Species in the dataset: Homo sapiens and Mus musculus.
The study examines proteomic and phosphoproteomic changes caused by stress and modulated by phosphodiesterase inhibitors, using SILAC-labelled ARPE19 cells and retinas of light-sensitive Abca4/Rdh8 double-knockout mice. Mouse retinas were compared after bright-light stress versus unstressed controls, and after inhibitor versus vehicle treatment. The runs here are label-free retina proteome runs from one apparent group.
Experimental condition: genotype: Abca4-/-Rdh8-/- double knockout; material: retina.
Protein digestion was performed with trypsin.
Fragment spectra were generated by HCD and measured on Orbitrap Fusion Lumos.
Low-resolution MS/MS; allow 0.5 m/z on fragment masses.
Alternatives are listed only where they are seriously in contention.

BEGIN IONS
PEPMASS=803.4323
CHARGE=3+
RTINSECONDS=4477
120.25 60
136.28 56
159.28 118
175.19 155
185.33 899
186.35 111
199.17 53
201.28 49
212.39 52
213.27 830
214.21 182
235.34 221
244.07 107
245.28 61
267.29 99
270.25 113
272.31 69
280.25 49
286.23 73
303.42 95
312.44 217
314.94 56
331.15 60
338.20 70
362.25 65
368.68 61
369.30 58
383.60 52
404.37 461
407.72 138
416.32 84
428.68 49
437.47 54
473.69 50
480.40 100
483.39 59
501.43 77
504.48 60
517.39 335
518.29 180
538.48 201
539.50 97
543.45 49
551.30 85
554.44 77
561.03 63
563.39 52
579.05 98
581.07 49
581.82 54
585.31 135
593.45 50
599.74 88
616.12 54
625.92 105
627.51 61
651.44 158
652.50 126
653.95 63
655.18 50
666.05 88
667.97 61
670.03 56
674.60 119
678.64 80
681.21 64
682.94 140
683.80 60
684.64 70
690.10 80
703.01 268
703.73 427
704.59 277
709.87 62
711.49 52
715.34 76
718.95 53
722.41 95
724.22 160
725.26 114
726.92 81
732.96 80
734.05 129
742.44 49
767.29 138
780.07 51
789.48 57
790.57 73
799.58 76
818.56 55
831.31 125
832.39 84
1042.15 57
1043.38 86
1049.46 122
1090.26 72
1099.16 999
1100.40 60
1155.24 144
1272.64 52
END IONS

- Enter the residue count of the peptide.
  It contains 22 residues.

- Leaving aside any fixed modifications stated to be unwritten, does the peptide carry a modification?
  Negative.

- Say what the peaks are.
  159.28  imm(W)
175.19  y1
185.33  a2
213.27  b2
286.23  y2-NH3
303.42  y2
312.44  b3
404.37  y3
416.32  y6++
517.39  y4
625.92  b13++
674.60  b14-H2O++
678.64  y12-H2O++ or b7-H2O
703.73  y5
724.22  b15-H2O++
789.48  b16++
831.31  y6
832.39  y6 iso1
1049.46  y19++
1155.24  y21++
1272.64  y11

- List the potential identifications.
  VLVTSVPHAMTGGDVLQWITQR 99%